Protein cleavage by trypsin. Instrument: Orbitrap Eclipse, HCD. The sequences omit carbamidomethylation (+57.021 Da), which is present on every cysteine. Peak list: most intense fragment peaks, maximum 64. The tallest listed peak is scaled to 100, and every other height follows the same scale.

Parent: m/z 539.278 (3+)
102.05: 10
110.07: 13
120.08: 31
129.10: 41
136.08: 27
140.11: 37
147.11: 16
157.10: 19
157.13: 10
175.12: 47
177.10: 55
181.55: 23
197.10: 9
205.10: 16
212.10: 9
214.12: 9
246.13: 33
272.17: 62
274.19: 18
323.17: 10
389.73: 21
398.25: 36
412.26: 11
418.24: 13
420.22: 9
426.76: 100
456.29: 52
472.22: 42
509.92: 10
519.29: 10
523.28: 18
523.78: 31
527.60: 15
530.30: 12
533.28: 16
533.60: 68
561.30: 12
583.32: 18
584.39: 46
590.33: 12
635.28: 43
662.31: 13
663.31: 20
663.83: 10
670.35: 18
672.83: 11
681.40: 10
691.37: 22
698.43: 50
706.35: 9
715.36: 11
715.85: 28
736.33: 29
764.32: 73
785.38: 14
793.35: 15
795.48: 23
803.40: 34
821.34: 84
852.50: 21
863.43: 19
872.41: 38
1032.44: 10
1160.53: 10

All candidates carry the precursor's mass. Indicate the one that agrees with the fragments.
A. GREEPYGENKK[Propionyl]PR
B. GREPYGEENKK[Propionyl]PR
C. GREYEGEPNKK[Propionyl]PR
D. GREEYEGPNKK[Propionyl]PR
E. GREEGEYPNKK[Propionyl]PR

Answer: D

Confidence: high, 90%
Labelled peaks: y1 175.12 | y2 272.17 | y3 456.29 | y4 584.39 | y5 698.43 | y6 795.48 | y6^2 398.25 | y7 852.50 | y7^2 426.76 | b4 472.22 | b5 635.28 | b6 764.32 | b7 821.34 | b9 1032.44 | b10 1160.53 | b11^2 672.83 | y5-17 681.40 | y6-17^2 389.73 | y7-17^2 418.24 | b2-17 197.10 | b11-18^2 663.83 | a6 736.33 | a7 793.35 | prec-18^3 533.28 | prec-17^3 533.60 | PN internal 212.10 | imm E 102.05 | imm Y 136.08